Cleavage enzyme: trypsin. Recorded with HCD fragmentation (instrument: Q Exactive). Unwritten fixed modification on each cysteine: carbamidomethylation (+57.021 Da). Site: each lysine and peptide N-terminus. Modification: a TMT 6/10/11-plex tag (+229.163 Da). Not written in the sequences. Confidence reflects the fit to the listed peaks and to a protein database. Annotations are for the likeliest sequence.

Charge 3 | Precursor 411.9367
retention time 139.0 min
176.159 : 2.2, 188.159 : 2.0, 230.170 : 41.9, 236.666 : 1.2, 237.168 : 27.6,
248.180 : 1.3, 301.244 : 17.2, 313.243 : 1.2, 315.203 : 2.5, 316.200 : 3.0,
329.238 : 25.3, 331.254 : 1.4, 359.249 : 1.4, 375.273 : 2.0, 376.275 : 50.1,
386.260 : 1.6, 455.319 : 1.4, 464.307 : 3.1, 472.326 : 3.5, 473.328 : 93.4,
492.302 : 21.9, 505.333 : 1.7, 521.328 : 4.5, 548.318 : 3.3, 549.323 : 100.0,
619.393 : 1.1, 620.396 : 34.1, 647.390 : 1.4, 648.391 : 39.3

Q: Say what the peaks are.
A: 230.170 is tag ion | 237.168 is y2++ | 301.244 is a1 | 329.238 is b1 | 359.249 is y1-NH3 | 376.275 is y1 | 455.319 is y2-H2O | 464.307 is a2 | 473.328 is y2 | 492.302 is b2 | 521.328 is a3 | 549.323 is b3 | 620.396 is a4 | 648.391 is b4

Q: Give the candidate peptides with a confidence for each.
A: VYGVIPK
Conf.: almost certain

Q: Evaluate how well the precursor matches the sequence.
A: The calculated m/z equals 411.9372; accordingly, the error equals -1.3 ppm.

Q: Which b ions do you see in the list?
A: b1, b2, b3 and b4.

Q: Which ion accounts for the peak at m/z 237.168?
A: The peak at m/z 237.168 is y2++: the last 2 residues (PK), charge 2+.